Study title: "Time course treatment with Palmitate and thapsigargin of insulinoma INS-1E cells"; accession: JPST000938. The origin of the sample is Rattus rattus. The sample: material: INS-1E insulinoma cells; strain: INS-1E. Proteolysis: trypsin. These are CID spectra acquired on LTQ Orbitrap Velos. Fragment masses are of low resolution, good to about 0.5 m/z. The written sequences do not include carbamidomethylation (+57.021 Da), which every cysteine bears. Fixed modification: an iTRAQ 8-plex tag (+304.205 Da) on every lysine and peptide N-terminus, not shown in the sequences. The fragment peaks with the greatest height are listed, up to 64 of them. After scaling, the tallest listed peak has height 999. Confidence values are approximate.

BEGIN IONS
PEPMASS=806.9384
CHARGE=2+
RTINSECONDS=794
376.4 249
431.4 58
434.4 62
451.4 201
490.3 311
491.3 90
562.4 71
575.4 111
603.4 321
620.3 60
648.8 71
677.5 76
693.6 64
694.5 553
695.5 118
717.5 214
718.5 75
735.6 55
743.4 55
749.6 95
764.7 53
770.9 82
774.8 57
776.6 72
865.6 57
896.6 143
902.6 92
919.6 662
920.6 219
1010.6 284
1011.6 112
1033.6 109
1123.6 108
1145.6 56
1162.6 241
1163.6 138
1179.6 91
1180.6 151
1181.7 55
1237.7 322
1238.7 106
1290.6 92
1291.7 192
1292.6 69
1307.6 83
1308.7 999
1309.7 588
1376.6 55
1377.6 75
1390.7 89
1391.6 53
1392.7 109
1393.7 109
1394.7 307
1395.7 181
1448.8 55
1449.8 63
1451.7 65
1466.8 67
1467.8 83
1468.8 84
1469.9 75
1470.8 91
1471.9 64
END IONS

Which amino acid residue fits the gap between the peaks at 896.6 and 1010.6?
The separation is 114.0, consistent with asparagine (N) at residue mass 114.0.

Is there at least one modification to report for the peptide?
Negative.

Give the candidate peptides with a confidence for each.
1. ANINSDNEK - 99%

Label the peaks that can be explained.
919.6  b6+
694.5  y3+
1237.7  y8+
603.4  b3+
490.3  b2+
1010.6  y6+
376.4  b1+
1162.6  b8+
920.6  b6+ 13C
717.5  b4+
451.4  y1+
896.6  y5+
1163.6  b8+ 13C
695.5  y3+ 13C
1011.6  y6+ 13C
575.4  a3+
1033.6  b7+
1123.6  y7+
1238.7  y8+ 13C
902.6  b6-NH3+
491.3  b2+ 13C
677.5  y3-NH3+
718.5  b4+ 13C
776.6  a5+
434.4  y1-NH3+
1145.6  b8-NH3+